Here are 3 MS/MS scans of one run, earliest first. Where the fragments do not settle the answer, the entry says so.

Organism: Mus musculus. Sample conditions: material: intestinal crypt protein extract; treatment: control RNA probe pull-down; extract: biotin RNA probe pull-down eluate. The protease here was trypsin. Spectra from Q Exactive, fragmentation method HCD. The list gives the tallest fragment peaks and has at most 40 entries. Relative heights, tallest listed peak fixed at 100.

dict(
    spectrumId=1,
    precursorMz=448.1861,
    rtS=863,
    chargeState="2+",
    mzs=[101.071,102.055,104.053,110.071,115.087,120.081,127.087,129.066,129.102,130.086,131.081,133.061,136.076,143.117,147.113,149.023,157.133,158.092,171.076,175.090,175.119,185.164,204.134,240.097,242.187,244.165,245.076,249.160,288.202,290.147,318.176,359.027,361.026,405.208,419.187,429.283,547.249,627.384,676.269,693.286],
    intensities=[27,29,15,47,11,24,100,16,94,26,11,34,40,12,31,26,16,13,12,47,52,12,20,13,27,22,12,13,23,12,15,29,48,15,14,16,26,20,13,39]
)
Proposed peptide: AMDEMNGK - moderate
Peak annotations: 102.06 immonium E, 104.05 immonium M, 129.10 y(1)-H2O, 130.09 y(1)-NH3, 147.11 y(1), 175.09 a(2), 204.13 y(2), 318.18 y(3), 676.27 y(6)-NH3, 693.29 y(6)

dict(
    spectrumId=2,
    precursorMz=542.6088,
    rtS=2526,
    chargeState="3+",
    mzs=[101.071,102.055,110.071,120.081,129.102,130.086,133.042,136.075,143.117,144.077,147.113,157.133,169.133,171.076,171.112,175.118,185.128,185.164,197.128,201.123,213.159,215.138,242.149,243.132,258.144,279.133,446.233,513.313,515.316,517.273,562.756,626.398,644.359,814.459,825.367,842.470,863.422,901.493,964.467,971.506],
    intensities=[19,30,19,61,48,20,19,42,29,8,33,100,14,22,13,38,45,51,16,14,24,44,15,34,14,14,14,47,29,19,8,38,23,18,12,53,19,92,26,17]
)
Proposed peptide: no confident match

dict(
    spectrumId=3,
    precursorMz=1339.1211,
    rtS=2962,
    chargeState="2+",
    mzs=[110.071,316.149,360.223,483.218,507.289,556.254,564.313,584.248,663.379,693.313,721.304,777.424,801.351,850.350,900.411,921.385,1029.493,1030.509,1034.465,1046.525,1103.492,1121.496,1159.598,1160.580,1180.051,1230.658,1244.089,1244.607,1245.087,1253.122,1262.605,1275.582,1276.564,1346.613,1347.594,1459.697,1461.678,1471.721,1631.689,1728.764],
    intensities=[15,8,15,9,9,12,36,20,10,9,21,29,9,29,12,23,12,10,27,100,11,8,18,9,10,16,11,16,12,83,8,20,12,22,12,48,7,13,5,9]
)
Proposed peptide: unassigned